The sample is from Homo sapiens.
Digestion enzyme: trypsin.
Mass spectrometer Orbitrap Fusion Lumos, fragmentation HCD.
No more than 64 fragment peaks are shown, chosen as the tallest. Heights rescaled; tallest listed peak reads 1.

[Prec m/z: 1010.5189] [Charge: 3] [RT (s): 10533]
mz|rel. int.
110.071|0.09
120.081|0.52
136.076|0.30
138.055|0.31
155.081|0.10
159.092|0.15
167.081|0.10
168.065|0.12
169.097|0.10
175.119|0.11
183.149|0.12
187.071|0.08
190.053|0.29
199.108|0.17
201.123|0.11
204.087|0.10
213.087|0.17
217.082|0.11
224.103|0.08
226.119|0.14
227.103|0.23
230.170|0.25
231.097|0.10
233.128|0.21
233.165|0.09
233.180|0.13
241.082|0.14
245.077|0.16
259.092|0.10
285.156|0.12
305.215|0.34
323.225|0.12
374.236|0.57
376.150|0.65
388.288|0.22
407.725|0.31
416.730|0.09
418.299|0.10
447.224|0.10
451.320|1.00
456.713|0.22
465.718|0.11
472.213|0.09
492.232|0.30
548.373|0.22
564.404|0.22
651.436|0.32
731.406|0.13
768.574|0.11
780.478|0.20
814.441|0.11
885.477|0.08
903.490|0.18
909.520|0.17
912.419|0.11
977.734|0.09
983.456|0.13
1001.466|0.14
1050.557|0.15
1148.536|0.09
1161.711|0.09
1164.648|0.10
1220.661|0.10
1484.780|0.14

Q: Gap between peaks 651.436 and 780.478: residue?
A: Gap of 129.042 observed, consistent with residue mass 129.043 for glutamate (E).

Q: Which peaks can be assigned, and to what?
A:
120.08,immonium F
136.08,immonium Y
285.16,internal LGN
305.22,tag ion
376.15,internal PYD
451.32,y1
472.21,b1
564.40,y2
651.44,y3
731.41,b4-H3PO4
780.48,y4
903.49,b6-H3PO4
909.52,y5
912.42,b5-H2O
983.46,b6-H2O
1001.47,b6
1050.56,y16++
1148.54,b7
1220.66,b9-H3PO4
1484.78,y10

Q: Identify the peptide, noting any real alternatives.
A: [TMTpro]-S[Phospho]PPYTAFLGNLPYDVTEESIK[TMTpro]
Estimated confidence: 99%

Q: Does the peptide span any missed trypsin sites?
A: No.